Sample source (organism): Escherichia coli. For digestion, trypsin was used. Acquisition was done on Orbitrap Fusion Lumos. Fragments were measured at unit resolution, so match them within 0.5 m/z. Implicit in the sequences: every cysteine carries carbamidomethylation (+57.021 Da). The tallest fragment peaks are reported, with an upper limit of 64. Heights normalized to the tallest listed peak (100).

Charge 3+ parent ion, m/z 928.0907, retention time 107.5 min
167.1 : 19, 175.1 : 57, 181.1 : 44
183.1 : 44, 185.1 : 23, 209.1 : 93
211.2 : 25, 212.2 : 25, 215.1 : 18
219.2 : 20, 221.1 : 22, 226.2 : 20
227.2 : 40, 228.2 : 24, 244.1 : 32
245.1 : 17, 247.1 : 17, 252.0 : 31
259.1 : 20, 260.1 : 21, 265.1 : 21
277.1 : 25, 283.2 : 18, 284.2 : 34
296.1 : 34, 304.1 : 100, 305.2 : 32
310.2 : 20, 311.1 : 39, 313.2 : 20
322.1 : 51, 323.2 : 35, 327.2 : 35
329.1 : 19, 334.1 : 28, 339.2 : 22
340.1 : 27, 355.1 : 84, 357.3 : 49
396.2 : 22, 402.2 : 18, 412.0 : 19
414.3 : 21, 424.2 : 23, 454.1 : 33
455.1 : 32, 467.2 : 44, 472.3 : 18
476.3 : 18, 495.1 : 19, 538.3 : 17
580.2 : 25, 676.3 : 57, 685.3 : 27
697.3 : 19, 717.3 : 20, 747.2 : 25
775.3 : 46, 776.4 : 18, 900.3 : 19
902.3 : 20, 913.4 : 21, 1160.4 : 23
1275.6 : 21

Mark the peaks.
175.1 -> y_1+ | 181.1 -> a_2+ | 209.1 -> b_2+ | 304.1 -> y_2+ | 322.1 -> b_3+ | 339.2 -> b_6++ | 467.2 -> y_3+ | 580.2 -> y_4+ | 676.3 -> b_6+ | 717.3 -> y_5+ | 775.3 -> b_7+ | 776.4 -> b_7+ M+1 | 902.3 -> y_7+ | 1160.4 -> y_9+ | 1275.6 -> y_10+

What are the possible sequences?
HALPEQVYFVCYDEENAHLYER
Chance of being right: 99%

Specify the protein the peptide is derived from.
O-acetyl-ADP-ribose deacetylase (ymdB, P0A8D8), residues 148 to 169.